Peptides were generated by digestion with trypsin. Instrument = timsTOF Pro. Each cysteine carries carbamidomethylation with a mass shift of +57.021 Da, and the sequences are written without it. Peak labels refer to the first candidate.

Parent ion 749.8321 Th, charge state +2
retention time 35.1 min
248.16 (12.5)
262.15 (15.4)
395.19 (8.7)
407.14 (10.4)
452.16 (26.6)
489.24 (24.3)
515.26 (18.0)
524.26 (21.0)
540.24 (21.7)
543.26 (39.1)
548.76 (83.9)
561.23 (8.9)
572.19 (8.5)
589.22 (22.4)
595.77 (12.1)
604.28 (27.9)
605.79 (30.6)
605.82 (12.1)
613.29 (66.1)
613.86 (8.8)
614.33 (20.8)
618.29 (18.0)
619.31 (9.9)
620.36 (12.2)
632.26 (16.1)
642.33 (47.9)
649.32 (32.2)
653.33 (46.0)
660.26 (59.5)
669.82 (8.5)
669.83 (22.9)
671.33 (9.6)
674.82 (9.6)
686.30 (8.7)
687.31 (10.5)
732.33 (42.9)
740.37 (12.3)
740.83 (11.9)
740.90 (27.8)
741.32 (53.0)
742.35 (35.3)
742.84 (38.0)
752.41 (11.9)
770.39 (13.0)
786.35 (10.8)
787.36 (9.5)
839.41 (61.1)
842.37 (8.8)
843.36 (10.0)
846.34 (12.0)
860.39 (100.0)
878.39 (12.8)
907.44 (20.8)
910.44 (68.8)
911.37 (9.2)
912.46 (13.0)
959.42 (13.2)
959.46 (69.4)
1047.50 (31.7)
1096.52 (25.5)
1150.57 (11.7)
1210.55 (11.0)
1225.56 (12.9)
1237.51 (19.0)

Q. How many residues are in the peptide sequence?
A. Residues: 11.

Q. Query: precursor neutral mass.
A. Take the m/z, subtract 1.00728, multiply what remains by 2, and you get 1497.650 Da.

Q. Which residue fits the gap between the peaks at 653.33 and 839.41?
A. The gap is 186.08, which matches tryptophan (W), residue mass 186.08.

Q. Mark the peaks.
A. y2 262.15 | internal HAW 395.19 | b3 452.16 | y8(2+) 524.26 | y4 540.24 | a4 561.23 | b4-NH3 572.19 | b4 589.22 | y9(2+) 605.79 | a5 632.26 | y5 653.33 | b5 660.26 | y10(2+) 669.82 | p-H2O(2+) 740.83 | p-NH3(2+) 741.32 | y6 839.41 | b6 846.34 | y7 910.44 | b7 959.42 | y8 1047.50 | b9 1237.51

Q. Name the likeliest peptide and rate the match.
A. CQYHAWLYDSR
Chance of being right: 99%
Other contenders: -

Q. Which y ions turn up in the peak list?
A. y2, y4, y5, y6, y7, y8, y9 and y10.

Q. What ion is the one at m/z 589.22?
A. m/z 589.22: b4, the first 4 residues (CQYH), charge 1+.